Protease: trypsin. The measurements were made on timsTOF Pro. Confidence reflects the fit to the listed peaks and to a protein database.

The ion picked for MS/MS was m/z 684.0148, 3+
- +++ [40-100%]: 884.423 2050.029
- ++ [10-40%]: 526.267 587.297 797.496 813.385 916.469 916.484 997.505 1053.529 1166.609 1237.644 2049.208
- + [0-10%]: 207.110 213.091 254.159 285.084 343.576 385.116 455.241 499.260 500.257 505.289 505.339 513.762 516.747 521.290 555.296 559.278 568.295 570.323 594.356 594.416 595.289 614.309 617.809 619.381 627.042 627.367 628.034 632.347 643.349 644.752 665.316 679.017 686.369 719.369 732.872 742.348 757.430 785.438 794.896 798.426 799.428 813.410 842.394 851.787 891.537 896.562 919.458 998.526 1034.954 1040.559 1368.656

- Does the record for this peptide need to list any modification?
  No, nothing to report.

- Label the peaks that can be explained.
  526.267 is y4+, 742.348 is y6+, 813.385 is y7+, 884.423 is y8+, 997.505 is y9+, 499.260 is y9++, 587.297 is b5+, 686.369 is b6+, 785.438 is b7+, 916.469 is b8+, 1053.529 is b9+, 1166.609 is b10+, 1237.644 is b11+, 719.369 is b13++, 595.289 is y5-H2O+, 559.278 is y10-NH3++, 455.241 is b4-NH3+, 2050.029 is precursor+, 254.159 is internal-RP

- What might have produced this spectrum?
  AFRPDVVMHLAAESHVDR
Confidence in the match: almost certain

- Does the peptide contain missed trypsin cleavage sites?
  Zero.

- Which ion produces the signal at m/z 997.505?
  The ion at m/z 997.505 is y9+, corresponding to the last 9 residues (LAAESHVDR), charge 1+.

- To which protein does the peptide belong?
  dTDP-glucose 4,6-dehydratase (rfbB, A0A0H3CDX1), residues 76 to 93.

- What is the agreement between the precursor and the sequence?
  Against the calculated m/z of 684.0144, the error is +0.6 ppm.